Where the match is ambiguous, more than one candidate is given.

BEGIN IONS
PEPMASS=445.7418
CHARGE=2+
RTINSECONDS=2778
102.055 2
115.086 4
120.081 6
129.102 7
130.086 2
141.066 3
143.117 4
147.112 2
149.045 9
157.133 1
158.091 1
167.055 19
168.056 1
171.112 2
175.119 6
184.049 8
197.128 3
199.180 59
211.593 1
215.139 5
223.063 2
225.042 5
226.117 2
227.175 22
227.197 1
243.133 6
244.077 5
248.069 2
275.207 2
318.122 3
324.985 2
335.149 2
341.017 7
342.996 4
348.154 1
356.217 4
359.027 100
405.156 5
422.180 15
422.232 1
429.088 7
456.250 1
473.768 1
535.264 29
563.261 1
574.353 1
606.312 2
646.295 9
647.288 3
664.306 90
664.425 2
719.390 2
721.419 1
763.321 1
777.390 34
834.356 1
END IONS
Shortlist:
- ILELSC(cam)R - 99%
Mods: carbamidomethylation on C6
Formula: C37H67N11O12S
Monoisotopic mass: 889.4691 Da
Error: -0.1 ppm
Matched intensity: 56%
Bonds covered: 6 of 6
Measured neutral mass: 889.469 Da
Order taken from the database: none
Interpreted peaks:
664.306,y5
199.180,a2
777.390,y6
535.264,y4
227.175,b2
422.180,y3
646.295,y5-18
175.119,y1
243.133,int LE
215.139,int LE-28
405.156,y3-17
356.217,b3
318.122,y2-17
335.149,y2
102.055,imm E
248.069,int SC(cam)
158.091,y1-17

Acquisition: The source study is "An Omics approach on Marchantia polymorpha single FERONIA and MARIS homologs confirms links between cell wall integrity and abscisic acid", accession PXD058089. The origin of the sample is Marchantia polymorpha. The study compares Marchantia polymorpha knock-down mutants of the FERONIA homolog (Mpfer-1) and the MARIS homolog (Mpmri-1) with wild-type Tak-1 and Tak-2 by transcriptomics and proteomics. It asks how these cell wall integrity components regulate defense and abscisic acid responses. Conditions of this sample: run type: fraction series; material: thallus with rhizoids; pooled conditions: Tak-1, Tak-2, Mpfer-1, Mpmri-1; extract: strong cation exchange fractionation; fraction: SCX fraction 8. The digestion used trypsin. These are HCD spectra acquired on Q Exactive Plus.